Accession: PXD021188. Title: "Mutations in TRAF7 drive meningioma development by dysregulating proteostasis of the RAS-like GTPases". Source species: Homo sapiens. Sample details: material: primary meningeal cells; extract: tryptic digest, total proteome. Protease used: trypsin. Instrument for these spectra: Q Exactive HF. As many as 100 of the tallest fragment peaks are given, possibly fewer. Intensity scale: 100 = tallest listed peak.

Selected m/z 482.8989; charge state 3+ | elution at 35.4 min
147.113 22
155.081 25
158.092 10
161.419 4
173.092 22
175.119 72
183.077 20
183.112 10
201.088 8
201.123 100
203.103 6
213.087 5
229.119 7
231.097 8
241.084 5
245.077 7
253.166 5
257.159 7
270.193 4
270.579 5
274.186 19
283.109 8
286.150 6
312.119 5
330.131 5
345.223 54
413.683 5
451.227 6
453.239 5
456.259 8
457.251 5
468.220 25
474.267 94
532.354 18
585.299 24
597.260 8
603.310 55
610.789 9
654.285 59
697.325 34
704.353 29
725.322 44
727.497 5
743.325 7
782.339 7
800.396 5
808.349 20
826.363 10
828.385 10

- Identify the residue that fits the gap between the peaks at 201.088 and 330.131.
  Gap: 129.043 | Match: glutamate (E) | Residue mass: 129.043

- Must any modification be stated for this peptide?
  No, nothing to report.

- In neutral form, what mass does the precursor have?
  1445.675 Da [(m/z − 1.00728) × 3].

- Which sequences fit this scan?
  {"EAEREGATEEAVR": "confident, 99%"}

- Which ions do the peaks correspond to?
  * 175.12 = y1
* 274.19 = y2
* 345.22 = y3
* 474.27 = y4
* 603.31 = y5
* 704.35 = y6
* 201.09 = b2
* 330.13 = b3
* 743.33 = b7
* 158.09 = y1-17
* 257.16 = y2-17
* 456.26 = y4-18
* 585.30 = y5-18
* 183.08 = b2-18
* 312.12 = b3-18
* 468.22 = b4-18
* 597.26 = b5-18
* 654.29 = b6-18
* 725.32 = b7-18
* 826.36 = b8-18
* 413.68 = b8-18(2+)
* 173.09 = a2
* 203.10 = int(TE-28)
* 213.09 = int(TE-18)
* 231.10 = int(TE)
* 286.15 = int(ER)

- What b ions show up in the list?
  b2, b3 and b7.